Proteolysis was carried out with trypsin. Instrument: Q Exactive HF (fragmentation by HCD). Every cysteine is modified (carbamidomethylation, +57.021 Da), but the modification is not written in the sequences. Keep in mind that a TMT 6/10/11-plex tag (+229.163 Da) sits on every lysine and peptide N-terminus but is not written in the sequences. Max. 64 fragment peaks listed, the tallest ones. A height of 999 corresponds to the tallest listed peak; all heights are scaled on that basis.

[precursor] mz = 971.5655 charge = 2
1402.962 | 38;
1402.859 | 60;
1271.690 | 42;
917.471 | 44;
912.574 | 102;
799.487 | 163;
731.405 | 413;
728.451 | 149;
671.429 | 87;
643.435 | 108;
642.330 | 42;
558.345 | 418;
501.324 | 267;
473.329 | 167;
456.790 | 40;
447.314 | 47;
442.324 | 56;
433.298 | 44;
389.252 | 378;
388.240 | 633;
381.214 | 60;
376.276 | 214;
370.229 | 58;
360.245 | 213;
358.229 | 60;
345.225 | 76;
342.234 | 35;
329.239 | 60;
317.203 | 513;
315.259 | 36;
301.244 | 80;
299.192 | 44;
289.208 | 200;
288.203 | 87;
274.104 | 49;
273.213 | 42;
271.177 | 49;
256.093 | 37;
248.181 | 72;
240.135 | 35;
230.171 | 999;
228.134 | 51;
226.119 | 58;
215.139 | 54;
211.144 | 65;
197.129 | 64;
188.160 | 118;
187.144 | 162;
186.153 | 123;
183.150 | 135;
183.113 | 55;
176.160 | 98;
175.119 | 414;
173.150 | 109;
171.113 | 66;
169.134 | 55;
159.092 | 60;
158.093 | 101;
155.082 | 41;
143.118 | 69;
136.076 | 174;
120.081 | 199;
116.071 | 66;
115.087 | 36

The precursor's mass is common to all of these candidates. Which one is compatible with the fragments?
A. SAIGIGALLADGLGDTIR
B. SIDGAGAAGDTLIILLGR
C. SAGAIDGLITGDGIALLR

SAIGIGALLADGLGDTIR, choice A. b and y ions that find a matching peak: 14 for A, 3 for B and 4 for C.

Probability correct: 99%
Peak assignments:
- 143.118: IG-CO internal
- 158.093: y(1)-NH3
- 171.113: IG internal
- 175.119: y(1)
- 187.144: TI-CO internal
- 197.129: TI-H2O internal
- 215.139: TI internal
- 228.134: GIG internal
- 230.171: whole tag
- 256.093: GDT-H2O internal
- 271.177: y(2)-NH3
- 274.104: GDT internal
- 288.203: y(2)
- 289.208: a(1)
- 317.203: b(1)
- 360.245: a(2)
- 370.229: b(2)-H2O
- 388.240: b(2)
- 389.252: y(3)
- 473.329: a(3)
- 501.324: b(3)
- 558.345: b(4)
- 643.435: a(5)
- 671.429: b(5)
- 728.451: b(6)
- 731.405: y(7)
- 799.487: b(7)
- 912.574: b(8)
- 917.471: y(9)
- 1271.690: y(13)